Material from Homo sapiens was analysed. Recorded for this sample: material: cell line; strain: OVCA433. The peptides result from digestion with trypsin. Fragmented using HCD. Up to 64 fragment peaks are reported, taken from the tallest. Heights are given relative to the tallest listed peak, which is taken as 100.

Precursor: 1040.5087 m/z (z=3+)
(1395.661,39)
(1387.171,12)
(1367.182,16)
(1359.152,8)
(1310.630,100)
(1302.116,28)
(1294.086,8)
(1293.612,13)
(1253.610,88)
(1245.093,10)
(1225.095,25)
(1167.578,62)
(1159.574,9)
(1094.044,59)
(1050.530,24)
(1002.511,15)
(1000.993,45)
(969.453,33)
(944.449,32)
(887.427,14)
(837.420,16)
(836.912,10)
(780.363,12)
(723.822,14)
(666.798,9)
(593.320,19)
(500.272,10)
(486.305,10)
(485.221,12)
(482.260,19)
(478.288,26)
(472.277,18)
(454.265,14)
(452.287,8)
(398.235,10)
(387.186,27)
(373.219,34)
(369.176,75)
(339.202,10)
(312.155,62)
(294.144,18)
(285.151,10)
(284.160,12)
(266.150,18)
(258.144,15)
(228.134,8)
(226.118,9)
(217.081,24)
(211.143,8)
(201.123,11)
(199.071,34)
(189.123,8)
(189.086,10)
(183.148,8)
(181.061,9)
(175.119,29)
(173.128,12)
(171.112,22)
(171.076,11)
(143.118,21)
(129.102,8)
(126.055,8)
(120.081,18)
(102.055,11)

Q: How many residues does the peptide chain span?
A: Residues: 27.

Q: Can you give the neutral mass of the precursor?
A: M = (m/z − 1.00728) × 3 = 3118.504 Da.

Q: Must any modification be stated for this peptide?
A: Modifications to report: none.

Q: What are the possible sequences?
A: ESLGLNGDFSVLNTLLNFTDNFDDFRR
Est. probability: 99%

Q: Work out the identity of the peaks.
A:
1310.630,y22++
1253.610,y21++
369.176,b4-H2O
1167.578,y19++
312.155,b3-H2O
1094.044,y18++
1000.993,y16++
1395.661,y24++
199.071,b2-H2O
969.453,y7
944.449,y15++
175.119,y1
1302.116,y22-NH3++
387.186,b4
478.288,y3
1225.095,y20++
217.081,b2
1050.530,y17++
171.112,int(LG)
143.118,int(LG-CO)
482.260,b5-H2O
593.320,y4
472.277,a5
120.081,immonium F
1367.182,y23++
837.420,y13++ isotope
258.144,int(SLG)
887.427,y14++
723.822,y11++
780.363,y12++
173.128,int(SL-CO)
1387.171,y24-NH3++
102.055,a1
201.123,int(SL)
189.086,a2
836.912,y13++
1245.093,y21-NH3++
500.272,b5
666.798,y10++
228.134,int(LN)

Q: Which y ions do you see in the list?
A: y1, y3, y4, y7, y10, y11, y12, y13, y14, y15, y16, y17, y18, y19, y20, y21, y22, y23 and y24.

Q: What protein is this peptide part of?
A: E3 ubiquitin-protein ligase RNF213 (RNF213, Q63HN8), residues 1364 to 1390.

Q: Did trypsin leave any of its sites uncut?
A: The sequence shows 1: after R26.

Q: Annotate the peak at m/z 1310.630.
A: Ion y22++ is the peak at m/z 1310.630: the last 22 residues (NGDFSVLNTLLNFTDNFDDFRR), charge 2+.